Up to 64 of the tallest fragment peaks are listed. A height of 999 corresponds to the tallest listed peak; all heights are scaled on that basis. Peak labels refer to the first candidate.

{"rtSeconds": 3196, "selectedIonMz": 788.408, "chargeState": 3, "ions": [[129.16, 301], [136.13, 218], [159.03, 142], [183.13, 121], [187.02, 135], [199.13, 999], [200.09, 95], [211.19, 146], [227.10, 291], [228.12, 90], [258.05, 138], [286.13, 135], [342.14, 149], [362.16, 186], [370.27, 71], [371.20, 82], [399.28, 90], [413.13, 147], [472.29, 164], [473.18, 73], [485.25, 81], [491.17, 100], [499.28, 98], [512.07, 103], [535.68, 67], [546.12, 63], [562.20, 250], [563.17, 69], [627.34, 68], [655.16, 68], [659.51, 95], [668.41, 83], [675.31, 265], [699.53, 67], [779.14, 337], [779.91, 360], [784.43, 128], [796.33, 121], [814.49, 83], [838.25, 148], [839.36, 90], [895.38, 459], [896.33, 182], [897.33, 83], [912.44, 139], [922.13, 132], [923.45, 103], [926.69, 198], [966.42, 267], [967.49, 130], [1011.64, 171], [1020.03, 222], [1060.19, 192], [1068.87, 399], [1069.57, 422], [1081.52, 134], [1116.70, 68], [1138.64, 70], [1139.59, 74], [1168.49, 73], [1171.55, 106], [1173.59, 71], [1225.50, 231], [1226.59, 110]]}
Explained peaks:
y3 +SQK	362.16
y4 +E	491.17
y5 +A	562.20
y6 +L	675.31
y7 +Y	838.25
y8 +G	895.38
y9 +A	966.42
y10 +D	1081.52
y11 +S	1168.49
y12 +G	1225.50
y18^2	926.69
y20^2 +AV	1011.64
y21^2 +D	1068.87
b2 +II	227.10
b3 +D	342.14
b4 +A	413.13
b11	1138.64
b14^2 +GSD	699.53
y2-NH3	258.05
y13-H2O^2	668.41
y22-H2O^2	1116.70
a2	199.13
imm. Y	136.13
y5+i	563.17
y7+i	839.36
y8+i	896.33
y9+i	967.49
y12+i	1226.59
Possible peptides:
1. IIDAVKAGLEQGSDAGYLAESQK: 99%
Calculated monoisotopic mass: 2362.2016 Da; Matched intensity: 54%; Bond coverage: 14 of 22; Protein match: Trifunctional enzyme subunit alpha, mitochondrial (Hadha, Q8BMS1); Taxon: Mus musculus; Order not fixed by the main ion series: K6-Q11, S21-K23

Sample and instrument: Organism: Mus musculus. Sample conditions: strain: Swiss; material: brain synaptic membrane fraction; time: postnatal day 15; extract: co-immunoprecipitation, on-bead tryptic digest. The digest was prepared with trypsin. The fragmentation method was HCD, and the measurements were made on Orbitrap Fusion. Expect fragment mass errors of up to 0.5 m/z.